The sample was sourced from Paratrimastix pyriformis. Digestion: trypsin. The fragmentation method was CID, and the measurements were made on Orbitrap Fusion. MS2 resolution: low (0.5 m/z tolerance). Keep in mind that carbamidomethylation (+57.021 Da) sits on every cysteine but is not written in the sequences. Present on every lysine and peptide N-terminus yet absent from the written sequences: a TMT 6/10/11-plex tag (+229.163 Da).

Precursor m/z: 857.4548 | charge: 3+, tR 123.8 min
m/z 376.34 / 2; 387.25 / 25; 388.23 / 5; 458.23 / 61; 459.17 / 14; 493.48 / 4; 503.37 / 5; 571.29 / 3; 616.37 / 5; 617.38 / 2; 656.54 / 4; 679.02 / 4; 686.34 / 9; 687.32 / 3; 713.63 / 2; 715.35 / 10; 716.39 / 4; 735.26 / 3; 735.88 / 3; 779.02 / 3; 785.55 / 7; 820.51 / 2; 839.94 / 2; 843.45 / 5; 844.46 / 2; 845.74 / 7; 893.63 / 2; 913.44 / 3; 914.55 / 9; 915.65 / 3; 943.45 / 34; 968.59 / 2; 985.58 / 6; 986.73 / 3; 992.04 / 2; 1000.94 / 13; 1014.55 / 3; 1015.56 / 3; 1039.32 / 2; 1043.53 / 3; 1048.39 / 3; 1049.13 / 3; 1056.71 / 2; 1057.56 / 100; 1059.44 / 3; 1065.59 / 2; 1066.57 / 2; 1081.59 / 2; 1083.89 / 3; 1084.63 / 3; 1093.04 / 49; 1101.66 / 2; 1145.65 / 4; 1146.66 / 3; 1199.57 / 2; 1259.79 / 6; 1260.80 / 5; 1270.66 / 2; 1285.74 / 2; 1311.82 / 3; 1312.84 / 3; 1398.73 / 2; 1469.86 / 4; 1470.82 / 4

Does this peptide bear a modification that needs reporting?
Nope.

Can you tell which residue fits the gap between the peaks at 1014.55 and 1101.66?
Taking the difference yields 87.11, in agreement with serine (S), residue mass 87.03.

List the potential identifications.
{"SSVLVQAACNPLSTQVDIAPDR": 0.99}

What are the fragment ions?
387.25 [y3] | 388.23 [y3 13C] | 458.23 [y4] | 459.17 [y4 13C] | 503.37 [b3] | 571.29 [y5] | 616.37 [b4] | 617.38 [b4 13C] | 656.54 [y12^2] | 679.02 [b11^2] | 686.34 [y6] | 687.32 [y6 13C] | 715.35 [b5] | 716.39 [b5 13C] | 779.02 [b13^2] | 785.55 [y7] | 843.45 [b6] | 844.46 [b6 13C] | 913.44 [y8] | 914.55 [b7] | 915.65 [b7 13C] | 943.45 [b16^2] | 985.58 [b8] | 986.73 [b8 13C] | 1000.94 [b17^2] | 1014.55 [y9] | 1093.04 [b19^2] | 1101.66 [y10] | 1145.65 [b9] | 1146.66 [b9 13C] | 1259.79 [b10] | 1260.80 [b10 13C] | 1311.82 [y12] | 1312.84 [y12 13C] | 1469.86 [b12] | 1470.82 [b12 13C]